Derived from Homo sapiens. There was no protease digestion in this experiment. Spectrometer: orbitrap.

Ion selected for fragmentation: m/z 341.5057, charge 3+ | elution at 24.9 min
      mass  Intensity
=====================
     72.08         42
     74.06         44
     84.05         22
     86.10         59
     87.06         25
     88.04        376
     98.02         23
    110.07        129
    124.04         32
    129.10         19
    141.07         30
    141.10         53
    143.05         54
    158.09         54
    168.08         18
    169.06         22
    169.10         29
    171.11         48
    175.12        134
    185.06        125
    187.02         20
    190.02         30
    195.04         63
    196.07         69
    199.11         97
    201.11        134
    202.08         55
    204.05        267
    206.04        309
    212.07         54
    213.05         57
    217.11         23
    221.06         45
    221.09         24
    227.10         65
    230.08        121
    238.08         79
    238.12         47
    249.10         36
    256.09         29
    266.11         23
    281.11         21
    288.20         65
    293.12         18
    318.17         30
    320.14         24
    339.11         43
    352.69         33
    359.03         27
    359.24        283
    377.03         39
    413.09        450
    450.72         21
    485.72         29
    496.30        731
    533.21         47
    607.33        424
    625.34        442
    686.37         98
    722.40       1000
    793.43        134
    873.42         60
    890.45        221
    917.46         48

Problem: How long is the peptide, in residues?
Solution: Residue count: 9.

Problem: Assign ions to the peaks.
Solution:
- 84.05: imm E-H2O
- 86.10: imm L/I
- 87.06: imm N
- 88.04: a_1
- 110.07: imm H
- 141.10: int(AP-CO)
- 158.09: y_1-NH3
- 169.10: int(AP)
- 175.12: y_1
- 199.11: int(PE-CO)
- 202.08: a_2
- 212.07: b_2-H2O
- 213.05: b_2-NH3
- 227.10: int(PE)
- 230.08: b_2
- 288.20: y_2
- 352.69: y_6-H2O²⁺
- 359.24: y_3
- 496.30: y_4
- 607.33: y_5-H2O
- 625.34: y_5
- 722.40: y_6
- 793.43: y_7
- 890.45: y_8-NH3

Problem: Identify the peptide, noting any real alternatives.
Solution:
1. DNAPEHALR (confidence 99%)

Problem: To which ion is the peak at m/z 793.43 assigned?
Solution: m/z 793.43 is due to y_7, that is, the last 7 residues (APEHALR), charge 1+.

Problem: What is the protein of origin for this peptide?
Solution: Ragulator complex protein LAMTOR3 (LAMTOR3, Q9UHA4), residues 38 to 46.

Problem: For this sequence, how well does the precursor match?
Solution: Error in ppm: +1.1 (calculated m/z 341.5053).

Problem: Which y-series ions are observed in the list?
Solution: y1, y2, y3, y4, y5, y6 and y7.